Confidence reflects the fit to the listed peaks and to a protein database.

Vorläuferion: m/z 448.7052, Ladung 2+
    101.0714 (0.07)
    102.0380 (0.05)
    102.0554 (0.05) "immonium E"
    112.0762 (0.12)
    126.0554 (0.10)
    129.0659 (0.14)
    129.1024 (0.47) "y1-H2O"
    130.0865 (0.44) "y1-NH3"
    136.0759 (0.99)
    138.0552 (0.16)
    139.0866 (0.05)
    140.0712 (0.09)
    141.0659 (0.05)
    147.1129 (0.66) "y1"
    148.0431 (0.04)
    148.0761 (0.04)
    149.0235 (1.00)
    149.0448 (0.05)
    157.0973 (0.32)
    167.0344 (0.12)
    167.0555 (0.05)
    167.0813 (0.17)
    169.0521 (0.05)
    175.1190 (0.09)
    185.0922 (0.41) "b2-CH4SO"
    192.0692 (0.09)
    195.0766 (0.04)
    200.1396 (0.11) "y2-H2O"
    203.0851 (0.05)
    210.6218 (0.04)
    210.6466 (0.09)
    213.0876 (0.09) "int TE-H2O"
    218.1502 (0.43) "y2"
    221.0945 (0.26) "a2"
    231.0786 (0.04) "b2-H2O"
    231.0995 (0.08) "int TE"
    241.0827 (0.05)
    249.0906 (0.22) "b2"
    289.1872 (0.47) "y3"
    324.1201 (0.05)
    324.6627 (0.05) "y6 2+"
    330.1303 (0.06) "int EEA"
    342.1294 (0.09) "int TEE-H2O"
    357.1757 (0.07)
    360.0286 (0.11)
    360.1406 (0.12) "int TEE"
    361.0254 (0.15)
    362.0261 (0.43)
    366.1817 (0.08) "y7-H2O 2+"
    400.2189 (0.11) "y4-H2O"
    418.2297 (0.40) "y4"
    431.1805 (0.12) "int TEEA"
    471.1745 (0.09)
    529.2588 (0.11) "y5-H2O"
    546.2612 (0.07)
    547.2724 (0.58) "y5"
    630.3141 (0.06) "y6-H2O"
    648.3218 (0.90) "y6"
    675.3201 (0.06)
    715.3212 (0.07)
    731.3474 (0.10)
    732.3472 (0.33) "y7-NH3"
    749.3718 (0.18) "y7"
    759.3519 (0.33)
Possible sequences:
#1 M(+15.99)TTEEAAK | 99%
Modified residues: oxidation on M1; Theoretical neutral mass: 895.3957 Da; Intensity explained: 55%; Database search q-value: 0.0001; Stretches of unproven order: none

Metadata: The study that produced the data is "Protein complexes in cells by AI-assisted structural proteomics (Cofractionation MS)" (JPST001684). The biological source of the sample is Bacillus subtilis subsp. subtilis str. 168. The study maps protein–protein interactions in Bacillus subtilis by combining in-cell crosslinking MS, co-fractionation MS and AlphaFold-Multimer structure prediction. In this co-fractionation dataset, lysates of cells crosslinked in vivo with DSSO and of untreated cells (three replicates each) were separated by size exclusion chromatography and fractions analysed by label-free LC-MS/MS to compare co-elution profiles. Sample details: strain: 168. Digestion protease: trypsin. Which instrument? Q Exactive.